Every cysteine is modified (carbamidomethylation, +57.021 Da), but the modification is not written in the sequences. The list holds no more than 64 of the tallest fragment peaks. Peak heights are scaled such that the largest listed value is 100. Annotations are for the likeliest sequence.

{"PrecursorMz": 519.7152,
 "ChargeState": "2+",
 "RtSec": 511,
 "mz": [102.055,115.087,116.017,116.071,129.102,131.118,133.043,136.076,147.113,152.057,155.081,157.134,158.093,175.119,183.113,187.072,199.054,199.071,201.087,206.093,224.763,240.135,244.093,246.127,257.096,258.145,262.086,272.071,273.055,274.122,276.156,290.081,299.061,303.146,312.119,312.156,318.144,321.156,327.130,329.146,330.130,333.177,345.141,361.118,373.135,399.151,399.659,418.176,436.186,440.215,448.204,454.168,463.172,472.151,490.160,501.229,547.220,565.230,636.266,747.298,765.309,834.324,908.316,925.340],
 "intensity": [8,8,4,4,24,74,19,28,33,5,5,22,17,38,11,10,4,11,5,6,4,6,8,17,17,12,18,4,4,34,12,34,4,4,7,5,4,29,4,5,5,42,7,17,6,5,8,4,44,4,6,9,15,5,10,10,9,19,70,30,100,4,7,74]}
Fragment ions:
| m/z | ion |
|---|---|
| 147.113 | y1 |
| 276.156 | y2 |
| 436.186 | y3 |
| 565.230 | y4 |
| 636.266 | y5 |
| 765.309 | y6 |
| 925.340 | y7 |
| 463.172 | y7++ |
| 274.122 | b2 |
| 129.102 | y1-H2O |
| 258.145 | y2-H2O |
| 418.176 | y3-H2O |
| 547.220 | y4-H2O |
| 747.298 | y6-H2O |
| 908.316 | y7-NH3 |
| 454.168 | y7-H2O++ |
| 246.127 | a2 |
| 201.087 | int. EA |
| 262.086 | int. CE-CO |
| 272.071 | int. CE-H2O |
| 290.081 | int. CE |
| 312.119 | int. EAE-H2O |
| 330.130 | int. EAE |
| 361.118 | int. CEA |
| 490.160 | int. CEAE |
| 102.055 | imm E |
| 133.043 | imm C(cam) |
Leading candidate: LCEAECEK
Reliability: 0.99
Modifications: only the fixed ones
Formula: C40H67N11O17S2
Precursor mass error: +0.1 ppm
Matched intensity: 59%
Cleavages seen: 7 of 7
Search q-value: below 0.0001
Order not fixed by the main ion series: none

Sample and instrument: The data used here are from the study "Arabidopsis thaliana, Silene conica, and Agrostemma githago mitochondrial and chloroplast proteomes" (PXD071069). The sample was digested using trypsin. Instrument used: Q Exactive HF. Fragmentation used: HCD.